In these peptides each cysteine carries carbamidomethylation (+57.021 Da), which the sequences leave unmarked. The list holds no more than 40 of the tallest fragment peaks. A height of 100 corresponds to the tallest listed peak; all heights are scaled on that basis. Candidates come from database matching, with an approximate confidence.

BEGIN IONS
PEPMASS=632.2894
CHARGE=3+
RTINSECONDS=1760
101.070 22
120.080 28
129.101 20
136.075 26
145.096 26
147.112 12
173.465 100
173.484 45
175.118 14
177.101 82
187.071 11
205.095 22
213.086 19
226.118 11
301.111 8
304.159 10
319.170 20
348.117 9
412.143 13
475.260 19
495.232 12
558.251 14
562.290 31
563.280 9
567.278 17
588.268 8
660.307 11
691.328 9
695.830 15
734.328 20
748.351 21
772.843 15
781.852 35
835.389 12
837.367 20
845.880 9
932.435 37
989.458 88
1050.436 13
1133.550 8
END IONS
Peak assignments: nothing assigned
Matches: none found
Observed mass: 1893.846 Da

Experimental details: Sample organism: Labeo rohita. Sample details: material: intestine tissue; treatment: vehicle (PBS injection); time: 48 hours post infection. Protease used: trypsin. Instrument: Orbitrap Fusion (fragmentation by HCD).